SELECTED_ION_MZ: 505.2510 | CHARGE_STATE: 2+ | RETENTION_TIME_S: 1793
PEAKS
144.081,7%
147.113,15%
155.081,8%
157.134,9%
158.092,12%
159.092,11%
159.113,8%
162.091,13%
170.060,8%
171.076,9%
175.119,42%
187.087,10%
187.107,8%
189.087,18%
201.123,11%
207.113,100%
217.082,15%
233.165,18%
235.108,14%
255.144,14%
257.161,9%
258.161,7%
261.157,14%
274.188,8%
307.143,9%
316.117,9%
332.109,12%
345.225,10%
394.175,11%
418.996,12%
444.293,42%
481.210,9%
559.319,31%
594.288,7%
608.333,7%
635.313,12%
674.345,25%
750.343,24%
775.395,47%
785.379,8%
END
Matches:
#1 SFTDDVAVR | very strong, 99%
Modifications: none
Monoisotopic mass: 1008.4876 Da
Error: -0.2 ppm
Matched intensity: 58%
Species: Madurella mycetomatis
Residues whose order the peaks leave open: S1-F2
Ion assignments:
* 158.092 = y_1-NH3
* 175.119 = y_1
* 189.087 = int. TD-CO
* 207.113 = a_2
* 217.082 = int. TD
* 235.108 = b_2
* 257.161 = y_2-NH3
* 274.188 = y_2
* 332.109 = int. TDD
* 345.225 = y_3
* 444.293 = y_4
* 559.319 = y_5
* 674.345 = y_6
* 775.395 = y_7

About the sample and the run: The sample originates from Madurella mycetomatis. Conditions of this sample: strain: MM55; material: mycelia; treatment: iron limitation; time: 7 days; medium: iron-deplete yeast nitrogen base with glucose and glutamine, pH 6.5; extract: SDS lysate, FASP tryptic digest. Proteins were proteolysed with trypsin. Which instrument and fragmentation? Q Exactive and HCD.